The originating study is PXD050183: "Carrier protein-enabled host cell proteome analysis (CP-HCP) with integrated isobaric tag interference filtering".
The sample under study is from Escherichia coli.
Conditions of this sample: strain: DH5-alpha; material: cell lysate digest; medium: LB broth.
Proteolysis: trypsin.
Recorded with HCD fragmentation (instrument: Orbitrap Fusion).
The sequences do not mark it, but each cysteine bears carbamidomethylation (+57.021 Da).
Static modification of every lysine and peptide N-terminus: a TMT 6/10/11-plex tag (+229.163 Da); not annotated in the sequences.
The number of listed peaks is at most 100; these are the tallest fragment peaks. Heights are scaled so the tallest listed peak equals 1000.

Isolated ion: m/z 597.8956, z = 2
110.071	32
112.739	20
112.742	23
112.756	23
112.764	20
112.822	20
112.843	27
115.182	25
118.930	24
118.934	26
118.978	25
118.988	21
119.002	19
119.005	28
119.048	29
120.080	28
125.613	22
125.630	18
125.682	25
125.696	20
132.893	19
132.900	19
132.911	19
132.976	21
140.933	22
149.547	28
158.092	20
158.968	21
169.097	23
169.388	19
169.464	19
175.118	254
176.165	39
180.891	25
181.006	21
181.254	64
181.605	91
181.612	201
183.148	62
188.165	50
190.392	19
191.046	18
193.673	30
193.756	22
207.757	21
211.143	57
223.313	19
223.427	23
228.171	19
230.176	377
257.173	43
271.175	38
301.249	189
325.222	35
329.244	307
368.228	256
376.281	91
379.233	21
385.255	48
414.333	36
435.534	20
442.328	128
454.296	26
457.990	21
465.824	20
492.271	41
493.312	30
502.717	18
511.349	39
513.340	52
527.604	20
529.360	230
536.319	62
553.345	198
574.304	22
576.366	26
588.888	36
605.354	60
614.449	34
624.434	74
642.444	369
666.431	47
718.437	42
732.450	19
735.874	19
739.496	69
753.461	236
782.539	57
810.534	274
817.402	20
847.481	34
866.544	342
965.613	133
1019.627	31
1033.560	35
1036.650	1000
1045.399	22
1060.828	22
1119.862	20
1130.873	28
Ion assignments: 175.118 y1; 385.255 y3; 553.345 y5; 666.431 y6; 753.461 y7; 866.544 y8; 329.244 b1; 442.328 b2; 529.360 b3; 642.444 b4; 739.496 b5; 810.534 b6; 158.092 y1-NH3; 271.175 y2-NH3; 368.228 y3-NH3; 536.319 y5-NH3; 511.349 b3-H2O; 624.434 b4-H2O; 301.249 a1; 414.333 a2; 614.449 a4; 782.539 a6; 588.888 precursor-H2O 2+; 169.097 internal-PA; 183.148 internal-LP-CO; 211.143 internal-LP; 379.233 internal-LPAP
Likeliest peptide: VISLPAPLR
Certainty: almost certain
Chemical formula: C53[13C]4H100N13[15N]O13
Calculated mass: 1193.7699 Da
Share of listed intensity explained: 49%
Measured neutral mass: 1193.777 Da
Residues whose order the peaks leave open: P7-L8